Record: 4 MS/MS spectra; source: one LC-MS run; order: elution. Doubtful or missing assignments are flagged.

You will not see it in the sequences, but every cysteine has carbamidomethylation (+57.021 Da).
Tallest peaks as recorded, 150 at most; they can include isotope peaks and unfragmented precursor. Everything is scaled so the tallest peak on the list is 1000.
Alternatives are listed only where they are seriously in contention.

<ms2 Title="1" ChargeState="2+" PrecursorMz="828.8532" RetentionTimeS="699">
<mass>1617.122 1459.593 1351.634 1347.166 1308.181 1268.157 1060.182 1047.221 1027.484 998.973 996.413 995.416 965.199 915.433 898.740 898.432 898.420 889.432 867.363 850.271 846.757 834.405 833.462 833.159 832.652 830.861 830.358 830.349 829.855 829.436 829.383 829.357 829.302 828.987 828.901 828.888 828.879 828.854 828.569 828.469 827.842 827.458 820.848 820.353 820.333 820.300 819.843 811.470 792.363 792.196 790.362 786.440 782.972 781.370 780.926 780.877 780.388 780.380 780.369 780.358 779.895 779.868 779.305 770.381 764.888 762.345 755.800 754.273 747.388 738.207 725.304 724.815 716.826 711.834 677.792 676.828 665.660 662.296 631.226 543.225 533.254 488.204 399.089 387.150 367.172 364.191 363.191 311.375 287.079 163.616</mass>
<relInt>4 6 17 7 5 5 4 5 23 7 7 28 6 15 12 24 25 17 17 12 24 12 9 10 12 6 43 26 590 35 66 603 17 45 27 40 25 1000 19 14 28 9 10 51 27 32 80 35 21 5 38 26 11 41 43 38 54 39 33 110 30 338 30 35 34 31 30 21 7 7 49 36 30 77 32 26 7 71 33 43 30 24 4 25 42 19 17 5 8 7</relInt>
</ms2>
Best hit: HASAPS(+79.97)HVQPSDSEK 0.95
Species: Homo sapiens
Annotation:
- 363.19: y3
- 662.30: y6
- 790.36: y7
- 889.43: y8
- 724.82: y13^2
- 367.17: b4
- 631.23: b6
- 867.36: b8
- 995.42: b9
- 755.80: b14^2
- 533.25: b6-H3PO4
- 779.87: prec-H3PO4^2
- 819.84: prec-H2O^2
- 820.33: prec-NH3^2
- 828.85: prec^2
- 387.15: int. PSDS
- 780.37: prec-H3PO4^2+i
- 780.88: prec-H3PO4^2+2i
- 996.41: b9+i

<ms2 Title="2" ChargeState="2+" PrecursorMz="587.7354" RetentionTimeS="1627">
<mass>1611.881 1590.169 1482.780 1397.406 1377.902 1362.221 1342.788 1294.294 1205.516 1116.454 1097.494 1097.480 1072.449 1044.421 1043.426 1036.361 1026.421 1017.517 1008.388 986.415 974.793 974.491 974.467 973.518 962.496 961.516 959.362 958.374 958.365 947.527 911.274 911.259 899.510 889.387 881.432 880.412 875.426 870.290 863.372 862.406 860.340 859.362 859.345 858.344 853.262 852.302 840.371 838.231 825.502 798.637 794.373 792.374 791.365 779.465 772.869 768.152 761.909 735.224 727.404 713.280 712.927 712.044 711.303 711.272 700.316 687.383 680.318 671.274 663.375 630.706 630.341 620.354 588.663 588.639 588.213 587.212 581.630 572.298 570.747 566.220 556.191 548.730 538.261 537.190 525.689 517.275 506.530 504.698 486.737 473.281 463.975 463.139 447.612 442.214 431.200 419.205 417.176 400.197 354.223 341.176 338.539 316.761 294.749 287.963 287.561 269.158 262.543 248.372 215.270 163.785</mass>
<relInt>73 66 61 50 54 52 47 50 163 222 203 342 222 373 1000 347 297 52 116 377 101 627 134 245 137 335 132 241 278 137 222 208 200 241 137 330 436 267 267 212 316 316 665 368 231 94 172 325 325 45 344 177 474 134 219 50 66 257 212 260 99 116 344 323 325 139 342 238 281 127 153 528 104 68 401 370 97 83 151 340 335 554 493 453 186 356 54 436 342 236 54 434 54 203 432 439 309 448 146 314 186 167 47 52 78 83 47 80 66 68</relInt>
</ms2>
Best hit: MGQFYY(+79.97)SAK 0.50 / MGQFY(+79.97)YSAK 0.40
Species: Homo sapiens
Annotation (best match):
- 711.27: y5
- 858.34: y6
- 1043.43: y8
- 870.29: b6
- 853.26: b6-NH3
- 1044.42: y8+i

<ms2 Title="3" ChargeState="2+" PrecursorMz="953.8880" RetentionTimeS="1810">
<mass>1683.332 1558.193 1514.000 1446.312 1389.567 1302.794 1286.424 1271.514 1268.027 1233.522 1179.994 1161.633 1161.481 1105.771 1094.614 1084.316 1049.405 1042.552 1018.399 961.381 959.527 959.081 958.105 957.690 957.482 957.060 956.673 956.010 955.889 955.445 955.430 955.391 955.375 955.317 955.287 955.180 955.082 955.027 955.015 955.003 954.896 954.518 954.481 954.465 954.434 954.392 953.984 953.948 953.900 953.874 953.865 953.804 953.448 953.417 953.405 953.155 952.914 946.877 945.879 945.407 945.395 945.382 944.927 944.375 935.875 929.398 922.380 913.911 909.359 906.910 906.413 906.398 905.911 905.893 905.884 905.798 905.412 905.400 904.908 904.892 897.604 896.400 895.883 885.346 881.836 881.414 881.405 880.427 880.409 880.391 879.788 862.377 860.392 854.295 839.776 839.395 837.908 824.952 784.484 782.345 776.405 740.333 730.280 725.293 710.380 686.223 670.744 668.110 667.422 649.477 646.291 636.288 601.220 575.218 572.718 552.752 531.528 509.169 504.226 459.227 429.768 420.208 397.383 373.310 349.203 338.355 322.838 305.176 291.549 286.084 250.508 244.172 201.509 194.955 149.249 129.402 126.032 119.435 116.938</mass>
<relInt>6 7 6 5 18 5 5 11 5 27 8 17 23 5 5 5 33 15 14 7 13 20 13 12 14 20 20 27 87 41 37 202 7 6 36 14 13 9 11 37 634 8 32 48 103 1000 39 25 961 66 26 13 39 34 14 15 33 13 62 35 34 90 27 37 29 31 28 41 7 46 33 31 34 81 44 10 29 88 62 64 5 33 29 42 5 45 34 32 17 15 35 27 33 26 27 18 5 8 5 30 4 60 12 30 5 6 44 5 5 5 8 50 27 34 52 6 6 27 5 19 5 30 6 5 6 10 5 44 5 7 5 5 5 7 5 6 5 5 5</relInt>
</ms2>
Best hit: HCGYTQLS(+79.97)PFSEDSAK 0.75 / HCGYT(+79.97)QLSPFSEDSAK 0.15
Species: Homo sapiens
Annotation (best match):
- 305.18: y3
- 420.21: y4
- 636.29: y6
- 880.41: y8
- 1389.57: y12
- 885.35: y15^2
- 1271.51: b10
- 862.38: y8-H2O
- 601.22: b5-H2O
- 929.40: b8-H3PO4
- 904.89: prec-H3PO4^2
- 945.38: prec-NH3^2
- 905.40: prec-H3PO4^2+i
- 945.88: prec-NH3^2+i

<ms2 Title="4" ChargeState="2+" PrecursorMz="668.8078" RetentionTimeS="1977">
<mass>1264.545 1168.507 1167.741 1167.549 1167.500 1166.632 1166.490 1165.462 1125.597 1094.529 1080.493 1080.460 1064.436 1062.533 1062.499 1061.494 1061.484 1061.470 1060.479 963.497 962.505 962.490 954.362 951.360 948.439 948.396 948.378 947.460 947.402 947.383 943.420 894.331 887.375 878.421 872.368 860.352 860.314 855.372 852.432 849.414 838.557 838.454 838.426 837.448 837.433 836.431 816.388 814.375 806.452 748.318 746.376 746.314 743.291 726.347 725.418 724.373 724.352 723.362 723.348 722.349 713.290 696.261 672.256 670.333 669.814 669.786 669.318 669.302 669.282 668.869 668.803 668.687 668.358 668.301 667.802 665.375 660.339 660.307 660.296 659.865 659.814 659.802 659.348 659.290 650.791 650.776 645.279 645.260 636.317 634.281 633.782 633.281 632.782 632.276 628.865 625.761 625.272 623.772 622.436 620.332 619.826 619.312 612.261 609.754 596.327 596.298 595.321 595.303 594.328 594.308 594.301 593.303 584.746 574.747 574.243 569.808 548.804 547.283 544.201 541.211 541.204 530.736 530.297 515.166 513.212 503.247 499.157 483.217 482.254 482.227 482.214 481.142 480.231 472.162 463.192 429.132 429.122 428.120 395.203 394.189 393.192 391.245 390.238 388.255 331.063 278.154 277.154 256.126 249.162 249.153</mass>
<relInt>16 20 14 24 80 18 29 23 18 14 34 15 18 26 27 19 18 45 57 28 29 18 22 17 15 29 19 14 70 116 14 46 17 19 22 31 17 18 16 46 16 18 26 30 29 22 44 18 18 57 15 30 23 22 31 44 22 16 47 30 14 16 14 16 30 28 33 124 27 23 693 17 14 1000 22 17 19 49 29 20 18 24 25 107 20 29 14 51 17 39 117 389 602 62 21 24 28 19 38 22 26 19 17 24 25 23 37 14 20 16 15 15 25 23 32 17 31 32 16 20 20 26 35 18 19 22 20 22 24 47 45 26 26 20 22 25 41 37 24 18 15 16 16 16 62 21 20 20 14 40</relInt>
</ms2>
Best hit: IYISNTFS(+79.97)PSK 0.65 / IYISNTFSPS(+79.97)K 0.25
Species: Homo sapiens
Annotation (best match):
- 645.26: y5
- 746.31: y6
- 860.35: y7
- 947.38: y8
- 1060.48: y9
- 530.74: y9^2
- 612.26: y10^2
- 277.15: b2
- 390.24: b3
- 547.28: y5-H3PO4
- 849.41: y8-H3PO4
- 962.49: y9-H3PO4
- 249.16: a2
- 619.83: prec-H3PO4^2
- 659.80: prec-H2O^2
- 660.31: prec-NH3^2
- 620.33: prec-H3PO4^2+i
- 948.38: y8+i
- 1061.48: y9+i

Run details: Origin (species): Homo sapiens. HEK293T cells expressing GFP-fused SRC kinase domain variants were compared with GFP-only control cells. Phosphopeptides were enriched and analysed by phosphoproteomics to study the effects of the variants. Recorded for this sample: strain: HEK293T; material: cell lysate; extract: TiO2 phosphopeptide enrichment. Peptides were generated by digestion with trypsin.